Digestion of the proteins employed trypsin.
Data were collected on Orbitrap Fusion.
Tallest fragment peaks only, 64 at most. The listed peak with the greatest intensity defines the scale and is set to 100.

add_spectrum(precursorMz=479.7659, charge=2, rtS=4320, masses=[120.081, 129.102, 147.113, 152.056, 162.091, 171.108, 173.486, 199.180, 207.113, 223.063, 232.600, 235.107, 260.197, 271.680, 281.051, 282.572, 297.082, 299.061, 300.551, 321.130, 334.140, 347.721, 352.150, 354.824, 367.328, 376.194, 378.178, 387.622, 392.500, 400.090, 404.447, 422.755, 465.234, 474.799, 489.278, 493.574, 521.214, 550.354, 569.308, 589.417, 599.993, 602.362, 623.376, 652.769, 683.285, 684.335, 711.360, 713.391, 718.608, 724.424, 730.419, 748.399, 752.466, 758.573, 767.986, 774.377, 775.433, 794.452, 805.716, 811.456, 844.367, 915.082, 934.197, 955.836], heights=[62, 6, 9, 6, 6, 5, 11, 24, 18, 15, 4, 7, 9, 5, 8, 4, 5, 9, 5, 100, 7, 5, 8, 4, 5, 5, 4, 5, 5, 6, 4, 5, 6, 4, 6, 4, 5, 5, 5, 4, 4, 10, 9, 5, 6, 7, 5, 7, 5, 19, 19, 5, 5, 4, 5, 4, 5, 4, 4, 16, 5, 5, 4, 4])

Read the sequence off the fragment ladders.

At charge 2+, a precursor m/z of 479.7659 gives a neutral mass of 957.517 Da.

The y series goes from the C-terminus, and its starting value is water plus a proton (19.018):
y1 147.113: +128.095 = K
y2 260.197: +113.084 = L/I
y? 623.376: +363.179 = unidentified residues
y? 724.424: +101.048 = T
y? 811.456: +87.032 = S
MH+ - last y ion: 147.07 = F

Result: FST[363.179]LK, incomplete where a mass is shown. Leu and Ile weigh the same, so both are written L.

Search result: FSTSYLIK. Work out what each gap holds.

363.179 = SYL (calculated 363.179)
The peptide's calculated mass is 957.517 Da.

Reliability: 99%
Peak identities:
147.113  y1
260.197  y2
623.376  y5
724.424  y6
811.456  y7
235.107  b2
129.102  y1-18
207.113  a2
334.140  int(TSY-18)
352.150  int(TSY)
465.234  int(TSYL)
120.081  Imm-F
Further peaks fit a co-eluting peptide: LLQLINSR (2+, m/z 478.80): y3 376.194, y4 489.278, y5 602.362, y6 730.419